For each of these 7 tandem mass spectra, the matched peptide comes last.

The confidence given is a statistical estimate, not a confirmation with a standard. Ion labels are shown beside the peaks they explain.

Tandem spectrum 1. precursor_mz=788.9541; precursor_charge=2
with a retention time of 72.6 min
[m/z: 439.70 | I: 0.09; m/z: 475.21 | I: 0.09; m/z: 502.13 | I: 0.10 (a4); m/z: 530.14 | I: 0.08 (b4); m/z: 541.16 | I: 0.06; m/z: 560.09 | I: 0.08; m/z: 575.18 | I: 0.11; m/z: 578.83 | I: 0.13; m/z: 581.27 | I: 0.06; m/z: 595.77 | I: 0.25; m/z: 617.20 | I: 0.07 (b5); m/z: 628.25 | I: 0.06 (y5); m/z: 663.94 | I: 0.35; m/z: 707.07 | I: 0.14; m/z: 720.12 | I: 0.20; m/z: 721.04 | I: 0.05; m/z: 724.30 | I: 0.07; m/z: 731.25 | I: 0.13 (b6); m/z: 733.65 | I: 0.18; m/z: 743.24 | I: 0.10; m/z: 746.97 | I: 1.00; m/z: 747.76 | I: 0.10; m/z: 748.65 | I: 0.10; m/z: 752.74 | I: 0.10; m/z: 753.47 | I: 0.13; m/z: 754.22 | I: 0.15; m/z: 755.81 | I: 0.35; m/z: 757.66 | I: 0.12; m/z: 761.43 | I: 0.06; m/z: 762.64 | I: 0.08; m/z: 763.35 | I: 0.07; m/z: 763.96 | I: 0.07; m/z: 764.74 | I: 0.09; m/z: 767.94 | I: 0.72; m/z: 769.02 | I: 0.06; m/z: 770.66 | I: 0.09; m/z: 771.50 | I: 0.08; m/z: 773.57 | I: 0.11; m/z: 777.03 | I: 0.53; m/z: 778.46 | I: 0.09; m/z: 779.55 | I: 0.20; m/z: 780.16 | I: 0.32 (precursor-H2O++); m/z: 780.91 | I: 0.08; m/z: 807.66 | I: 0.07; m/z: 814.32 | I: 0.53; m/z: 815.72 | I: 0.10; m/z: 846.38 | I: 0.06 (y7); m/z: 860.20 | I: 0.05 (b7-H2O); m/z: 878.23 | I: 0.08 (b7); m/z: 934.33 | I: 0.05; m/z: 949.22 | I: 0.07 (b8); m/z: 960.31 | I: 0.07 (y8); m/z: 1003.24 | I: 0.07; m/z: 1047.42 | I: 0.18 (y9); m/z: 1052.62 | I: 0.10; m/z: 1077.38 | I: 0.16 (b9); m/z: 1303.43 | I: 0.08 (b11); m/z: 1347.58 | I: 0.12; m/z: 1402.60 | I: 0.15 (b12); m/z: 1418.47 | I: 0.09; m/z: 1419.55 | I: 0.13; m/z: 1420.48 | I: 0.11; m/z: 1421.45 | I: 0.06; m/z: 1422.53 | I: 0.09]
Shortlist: {"[TMT6plex]-GSGVSNFAQLIVR": "very likely"}
Mods: a TMT 6/10/11-plex tag on the N-terminus
Molecular formula: C67[13C]4H118N19[15N]O20
Observed mass: 1575.894 Da

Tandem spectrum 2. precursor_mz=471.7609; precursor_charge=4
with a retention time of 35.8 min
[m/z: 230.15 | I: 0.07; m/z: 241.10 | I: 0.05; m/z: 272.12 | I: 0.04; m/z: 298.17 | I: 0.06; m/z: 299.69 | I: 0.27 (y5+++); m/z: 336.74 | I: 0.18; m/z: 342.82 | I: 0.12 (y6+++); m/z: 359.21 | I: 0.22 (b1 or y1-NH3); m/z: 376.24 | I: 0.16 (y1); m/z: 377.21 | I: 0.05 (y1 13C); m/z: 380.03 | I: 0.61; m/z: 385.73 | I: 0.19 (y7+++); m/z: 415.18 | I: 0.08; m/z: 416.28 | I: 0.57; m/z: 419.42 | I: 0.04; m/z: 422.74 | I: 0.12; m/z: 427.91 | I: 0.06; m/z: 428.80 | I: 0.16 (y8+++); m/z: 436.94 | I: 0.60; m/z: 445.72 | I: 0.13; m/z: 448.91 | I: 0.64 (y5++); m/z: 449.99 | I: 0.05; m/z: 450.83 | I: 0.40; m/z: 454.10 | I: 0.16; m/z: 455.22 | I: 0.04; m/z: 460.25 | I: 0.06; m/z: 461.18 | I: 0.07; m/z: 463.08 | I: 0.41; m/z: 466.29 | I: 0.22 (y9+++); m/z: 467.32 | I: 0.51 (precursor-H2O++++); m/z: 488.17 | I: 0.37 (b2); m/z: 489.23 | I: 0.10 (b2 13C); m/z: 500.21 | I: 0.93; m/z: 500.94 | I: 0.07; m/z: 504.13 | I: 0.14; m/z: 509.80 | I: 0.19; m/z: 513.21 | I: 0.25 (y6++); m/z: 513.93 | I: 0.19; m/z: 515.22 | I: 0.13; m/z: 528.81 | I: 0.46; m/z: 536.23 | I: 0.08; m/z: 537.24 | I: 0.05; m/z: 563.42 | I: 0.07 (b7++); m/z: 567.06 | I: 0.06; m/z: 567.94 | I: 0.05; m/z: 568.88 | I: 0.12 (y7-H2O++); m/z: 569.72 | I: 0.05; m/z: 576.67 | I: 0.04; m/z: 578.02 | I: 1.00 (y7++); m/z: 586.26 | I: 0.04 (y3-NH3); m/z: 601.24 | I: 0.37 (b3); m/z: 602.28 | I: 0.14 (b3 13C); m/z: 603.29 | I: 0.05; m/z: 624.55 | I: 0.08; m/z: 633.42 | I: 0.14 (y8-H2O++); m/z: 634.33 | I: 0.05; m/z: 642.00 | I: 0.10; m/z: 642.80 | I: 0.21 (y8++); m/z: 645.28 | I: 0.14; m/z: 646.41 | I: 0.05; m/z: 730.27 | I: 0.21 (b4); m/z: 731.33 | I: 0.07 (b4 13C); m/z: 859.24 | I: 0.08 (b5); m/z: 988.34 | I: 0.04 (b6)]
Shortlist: {"[TMT6plex]-EELEEEHRVQK[TMT6plex]": "near certain"}
Mods: a TMT 6/10/11-plex tag on the N-terminus and a TMT 6/10/11-plex tag on K11
Molecular formula: C75[13C]8H136N20[15N]2O27
Observed mass: 1883.014 Da

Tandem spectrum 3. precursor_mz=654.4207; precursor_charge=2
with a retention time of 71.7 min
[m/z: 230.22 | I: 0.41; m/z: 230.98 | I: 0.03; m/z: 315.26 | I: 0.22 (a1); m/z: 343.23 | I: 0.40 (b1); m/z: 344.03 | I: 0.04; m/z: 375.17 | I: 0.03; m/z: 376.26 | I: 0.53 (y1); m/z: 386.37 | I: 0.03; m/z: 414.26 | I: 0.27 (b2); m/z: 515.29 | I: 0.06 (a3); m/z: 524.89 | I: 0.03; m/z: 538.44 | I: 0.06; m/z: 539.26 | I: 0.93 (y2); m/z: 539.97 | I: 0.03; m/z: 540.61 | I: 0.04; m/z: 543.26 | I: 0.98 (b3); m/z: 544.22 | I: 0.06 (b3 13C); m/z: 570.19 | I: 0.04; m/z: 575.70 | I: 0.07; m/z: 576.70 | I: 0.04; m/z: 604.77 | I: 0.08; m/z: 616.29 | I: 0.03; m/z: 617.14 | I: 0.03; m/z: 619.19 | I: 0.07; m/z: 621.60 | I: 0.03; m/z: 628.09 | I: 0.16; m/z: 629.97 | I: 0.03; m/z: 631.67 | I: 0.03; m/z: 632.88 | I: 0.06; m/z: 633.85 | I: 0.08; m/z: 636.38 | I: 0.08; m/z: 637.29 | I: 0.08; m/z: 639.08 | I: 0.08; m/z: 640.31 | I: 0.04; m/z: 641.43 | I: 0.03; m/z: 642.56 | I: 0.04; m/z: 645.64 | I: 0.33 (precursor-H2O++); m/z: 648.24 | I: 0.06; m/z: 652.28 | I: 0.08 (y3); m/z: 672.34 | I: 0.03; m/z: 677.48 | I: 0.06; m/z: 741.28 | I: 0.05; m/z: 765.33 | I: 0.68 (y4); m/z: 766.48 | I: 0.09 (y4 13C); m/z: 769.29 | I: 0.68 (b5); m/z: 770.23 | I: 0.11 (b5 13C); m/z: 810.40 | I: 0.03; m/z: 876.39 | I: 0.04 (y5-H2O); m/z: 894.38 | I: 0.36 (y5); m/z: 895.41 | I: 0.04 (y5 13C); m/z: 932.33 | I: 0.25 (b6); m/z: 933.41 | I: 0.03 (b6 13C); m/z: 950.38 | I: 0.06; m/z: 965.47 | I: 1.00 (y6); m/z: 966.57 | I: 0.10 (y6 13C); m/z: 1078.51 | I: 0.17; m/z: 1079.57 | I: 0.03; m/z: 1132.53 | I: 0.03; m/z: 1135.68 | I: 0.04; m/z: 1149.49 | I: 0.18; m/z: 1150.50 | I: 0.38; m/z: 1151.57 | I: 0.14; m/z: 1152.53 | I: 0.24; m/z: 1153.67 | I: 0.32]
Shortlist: {"[TMT6plex]-IAELIYK[TMT6plex]": "near certain"}
Mods: a TMT 6/10/11-plex tag on the N-terminus and a TMT 6/10/11-plex tag on K7
Molecular formula: C57[13C]8H108N10[15N]2O15
Observed mass: 1306.827 Da

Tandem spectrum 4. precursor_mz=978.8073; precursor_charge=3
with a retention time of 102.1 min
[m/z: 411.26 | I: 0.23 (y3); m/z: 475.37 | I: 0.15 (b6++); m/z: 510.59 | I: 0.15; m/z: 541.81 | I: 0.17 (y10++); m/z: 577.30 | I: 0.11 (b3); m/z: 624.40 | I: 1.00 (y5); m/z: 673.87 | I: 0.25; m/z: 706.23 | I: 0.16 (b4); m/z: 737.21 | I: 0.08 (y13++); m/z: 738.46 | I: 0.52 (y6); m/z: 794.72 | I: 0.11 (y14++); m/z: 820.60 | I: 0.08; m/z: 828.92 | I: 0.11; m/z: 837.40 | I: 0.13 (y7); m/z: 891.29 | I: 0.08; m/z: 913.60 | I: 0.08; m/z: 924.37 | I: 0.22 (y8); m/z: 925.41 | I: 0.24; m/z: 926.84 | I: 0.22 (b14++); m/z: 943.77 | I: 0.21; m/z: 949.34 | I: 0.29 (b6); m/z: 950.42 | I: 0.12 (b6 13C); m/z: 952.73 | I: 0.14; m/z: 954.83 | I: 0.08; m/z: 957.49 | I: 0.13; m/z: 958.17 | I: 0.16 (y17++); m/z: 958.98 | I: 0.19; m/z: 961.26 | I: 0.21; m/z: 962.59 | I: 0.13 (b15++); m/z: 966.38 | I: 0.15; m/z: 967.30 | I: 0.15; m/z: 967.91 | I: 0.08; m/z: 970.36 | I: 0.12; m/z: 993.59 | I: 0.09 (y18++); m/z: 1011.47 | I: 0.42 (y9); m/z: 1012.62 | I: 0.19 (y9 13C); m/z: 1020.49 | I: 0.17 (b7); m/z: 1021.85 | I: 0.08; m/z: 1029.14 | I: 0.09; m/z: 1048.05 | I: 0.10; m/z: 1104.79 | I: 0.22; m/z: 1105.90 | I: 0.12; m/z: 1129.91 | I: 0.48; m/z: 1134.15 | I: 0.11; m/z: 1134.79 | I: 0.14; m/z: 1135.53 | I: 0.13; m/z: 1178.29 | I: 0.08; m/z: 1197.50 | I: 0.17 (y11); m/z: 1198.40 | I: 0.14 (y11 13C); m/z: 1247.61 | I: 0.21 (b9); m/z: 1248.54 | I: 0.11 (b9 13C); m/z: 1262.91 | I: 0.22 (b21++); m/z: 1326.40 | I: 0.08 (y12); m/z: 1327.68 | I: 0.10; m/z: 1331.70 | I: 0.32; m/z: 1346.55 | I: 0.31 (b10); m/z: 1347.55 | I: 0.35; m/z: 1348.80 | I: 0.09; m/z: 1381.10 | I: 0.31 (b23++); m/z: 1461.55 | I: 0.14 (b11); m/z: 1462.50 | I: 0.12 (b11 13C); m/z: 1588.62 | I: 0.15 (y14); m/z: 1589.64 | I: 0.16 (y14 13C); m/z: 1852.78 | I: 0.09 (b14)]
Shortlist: {"[TMT6plex]-FAEENEANLVDFEDASSVNNVHVR": "near certain"}
Mods: a TMT 6/10/11-plex tag on the N-terminus
Molecular formula: C123[13C]4H193N34[15N]O45
Observed mass: 2933.400 Da

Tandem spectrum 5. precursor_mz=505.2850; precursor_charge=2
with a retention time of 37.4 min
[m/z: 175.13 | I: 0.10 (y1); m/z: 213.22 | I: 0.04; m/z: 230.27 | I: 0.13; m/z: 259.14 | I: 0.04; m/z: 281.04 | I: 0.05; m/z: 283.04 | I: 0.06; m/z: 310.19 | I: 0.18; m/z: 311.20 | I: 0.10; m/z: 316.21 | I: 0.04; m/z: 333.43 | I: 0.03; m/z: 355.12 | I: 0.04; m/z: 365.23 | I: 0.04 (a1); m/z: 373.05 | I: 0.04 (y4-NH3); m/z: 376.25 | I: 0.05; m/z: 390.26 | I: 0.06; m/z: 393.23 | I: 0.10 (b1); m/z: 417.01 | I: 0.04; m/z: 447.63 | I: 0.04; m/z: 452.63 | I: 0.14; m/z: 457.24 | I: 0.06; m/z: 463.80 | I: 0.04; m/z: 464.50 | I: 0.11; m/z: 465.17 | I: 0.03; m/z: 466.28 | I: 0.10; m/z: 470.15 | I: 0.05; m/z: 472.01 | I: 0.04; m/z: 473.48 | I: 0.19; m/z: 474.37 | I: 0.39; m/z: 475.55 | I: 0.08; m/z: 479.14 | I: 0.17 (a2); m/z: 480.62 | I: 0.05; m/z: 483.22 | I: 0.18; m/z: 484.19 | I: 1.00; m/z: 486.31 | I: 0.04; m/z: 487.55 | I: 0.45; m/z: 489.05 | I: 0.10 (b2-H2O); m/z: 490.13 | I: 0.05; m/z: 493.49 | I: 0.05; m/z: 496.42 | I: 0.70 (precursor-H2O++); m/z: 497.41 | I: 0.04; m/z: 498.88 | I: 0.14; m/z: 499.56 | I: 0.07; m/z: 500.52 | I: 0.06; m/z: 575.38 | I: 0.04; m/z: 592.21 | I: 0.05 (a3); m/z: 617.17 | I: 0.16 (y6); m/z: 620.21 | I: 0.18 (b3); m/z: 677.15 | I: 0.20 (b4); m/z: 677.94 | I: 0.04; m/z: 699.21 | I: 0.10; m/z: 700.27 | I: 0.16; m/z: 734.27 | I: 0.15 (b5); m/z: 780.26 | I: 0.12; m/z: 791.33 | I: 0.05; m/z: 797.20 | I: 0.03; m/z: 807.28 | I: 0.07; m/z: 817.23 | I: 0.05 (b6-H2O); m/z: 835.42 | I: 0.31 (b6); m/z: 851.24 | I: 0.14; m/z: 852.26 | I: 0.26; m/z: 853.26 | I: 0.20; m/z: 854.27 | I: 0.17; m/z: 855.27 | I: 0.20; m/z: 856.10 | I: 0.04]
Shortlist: {"[TMT6plex]-YNLGGTR": "very likely"}
Mods: a TMT 6/10/11-plex tag on the N-terminus
Molecular formula: C41[13C]4H73N12[15N]O13
Observed mass: 1008.555 Da

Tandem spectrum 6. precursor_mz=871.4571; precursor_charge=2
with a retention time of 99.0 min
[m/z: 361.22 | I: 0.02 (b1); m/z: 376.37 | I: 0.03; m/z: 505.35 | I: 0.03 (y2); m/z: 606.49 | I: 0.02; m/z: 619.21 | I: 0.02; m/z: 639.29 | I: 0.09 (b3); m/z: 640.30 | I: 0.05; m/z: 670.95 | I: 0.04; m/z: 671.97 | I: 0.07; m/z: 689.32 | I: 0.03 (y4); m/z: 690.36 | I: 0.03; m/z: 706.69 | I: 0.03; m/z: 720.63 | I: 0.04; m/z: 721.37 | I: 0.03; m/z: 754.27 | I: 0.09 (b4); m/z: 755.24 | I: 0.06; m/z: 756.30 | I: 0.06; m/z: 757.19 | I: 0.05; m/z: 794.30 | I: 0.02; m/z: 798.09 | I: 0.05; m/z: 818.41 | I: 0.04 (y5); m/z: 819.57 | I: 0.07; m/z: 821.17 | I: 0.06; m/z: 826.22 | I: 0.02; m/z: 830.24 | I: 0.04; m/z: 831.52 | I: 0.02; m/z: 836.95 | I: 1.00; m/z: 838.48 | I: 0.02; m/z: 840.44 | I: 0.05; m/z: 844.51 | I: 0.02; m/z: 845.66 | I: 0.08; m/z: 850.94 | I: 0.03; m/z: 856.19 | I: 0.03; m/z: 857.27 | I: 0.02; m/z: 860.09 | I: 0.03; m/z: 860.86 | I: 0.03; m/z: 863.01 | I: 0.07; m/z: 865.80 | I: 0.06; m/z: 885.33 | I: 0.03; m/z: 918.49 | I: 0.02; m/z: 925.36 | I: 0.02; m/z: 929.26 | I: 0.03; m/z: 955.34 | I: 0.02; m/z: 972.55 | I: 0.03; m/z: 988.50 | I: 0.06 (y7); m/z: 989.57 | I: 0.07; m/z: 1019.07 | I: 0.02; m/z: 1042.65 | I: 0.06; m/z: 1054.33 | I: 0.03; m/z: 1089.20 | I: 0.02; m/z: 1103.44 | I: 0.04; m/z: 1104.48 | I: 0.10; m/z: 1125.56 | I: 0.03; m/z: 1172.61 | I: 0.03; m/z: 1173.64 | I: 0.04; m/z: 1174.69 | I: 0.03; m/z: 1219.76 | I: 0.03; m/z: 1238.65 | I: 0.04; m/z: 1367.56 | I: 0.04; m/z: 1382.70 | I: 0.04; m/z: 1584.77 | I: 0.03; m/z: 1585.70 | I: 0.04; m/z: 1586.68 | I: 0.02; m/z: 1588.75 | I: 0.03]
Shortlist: {"[TMT6plex]-MYDDAVEAIEK[TMT6plex]": "very likely"}
Mods: a TMT 6/10/11-plex tag on the N-terminus and a TMT 6/10/11-plex tag on K11
Molecular formula: C71[13C]8H126N14[15N]2O25S
Observed mass: 1740.900 Da

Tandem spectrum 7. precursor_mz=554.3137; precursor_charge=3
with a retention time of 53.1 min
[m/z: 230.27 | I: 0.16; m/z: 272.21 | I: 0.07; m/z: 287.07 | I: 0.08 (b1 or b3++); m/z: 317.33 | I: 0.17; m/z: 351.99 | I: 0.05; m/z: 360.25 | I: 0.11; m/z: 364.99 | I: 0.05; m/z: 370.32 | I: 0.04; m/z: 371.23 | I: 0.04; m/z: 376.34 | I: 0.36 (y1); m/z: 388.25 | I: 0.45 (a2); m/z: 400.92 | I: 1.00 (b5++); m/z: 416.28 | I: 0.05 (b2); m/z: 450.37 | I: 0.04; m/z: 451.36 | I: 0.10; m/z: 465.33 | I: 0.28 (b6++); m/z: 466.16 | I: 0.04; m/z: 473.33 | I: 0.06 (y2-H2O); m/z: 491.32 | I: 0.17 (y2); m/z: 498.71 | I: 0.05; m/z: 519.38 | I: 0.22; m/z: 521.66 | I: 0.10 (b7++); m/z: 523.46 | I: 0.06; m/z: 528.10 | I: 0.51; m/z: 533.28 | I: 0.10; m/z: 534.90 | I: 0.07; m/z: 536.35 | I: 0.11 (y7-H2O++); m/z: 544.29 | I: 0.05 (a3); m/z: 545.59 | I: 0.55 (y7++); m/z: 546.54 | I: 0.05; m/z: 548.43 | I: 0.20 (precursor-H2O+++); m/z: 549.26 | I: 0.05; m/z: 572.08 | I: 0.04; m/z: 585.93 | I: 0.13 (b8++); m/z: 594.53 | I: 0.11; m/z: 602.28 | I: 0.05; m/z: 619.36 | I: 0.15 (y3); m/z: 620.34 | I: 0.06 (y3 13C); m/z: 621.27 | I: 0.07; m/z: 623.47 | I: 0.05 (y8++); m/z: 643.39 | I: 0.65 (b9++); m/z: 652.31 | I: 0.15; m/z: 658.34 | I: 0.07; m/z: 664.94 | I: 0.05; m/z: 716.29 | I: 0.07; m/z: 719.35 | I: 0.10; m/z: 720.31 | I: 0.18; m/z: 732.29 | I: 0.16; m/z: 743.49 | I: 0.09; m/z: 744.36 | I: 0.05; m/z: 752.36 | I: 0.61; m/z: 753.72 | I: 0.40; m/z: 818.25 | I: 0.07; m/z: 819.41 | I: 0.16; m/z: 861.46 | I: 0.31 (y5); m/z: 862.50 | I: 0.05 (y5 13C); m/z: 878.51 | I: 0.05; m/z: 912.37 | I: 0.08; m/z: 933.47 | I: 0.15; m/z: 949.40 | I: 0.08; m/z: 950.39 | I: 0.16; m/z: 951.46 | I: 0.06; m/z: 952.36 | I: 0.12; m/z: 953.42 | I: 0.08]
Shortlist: {"[TMT6plex]-GERLDELQDK[TMT6plex]": "near certain"}
Mods: a TMT 6/10/11-plex tag on the N-terminus and a TMT 6/10/11-plex tag on K10
Molecular formula: C65[13C]8H123N17[15N]2O24
Observed mass: 1659.919 Da

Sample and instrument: Sample source (organism): Mus musculus. The proteins underwent trypsin digestion. Fragmentation mode: CID. MS2 resolution: low (0.5 m/z tolerance).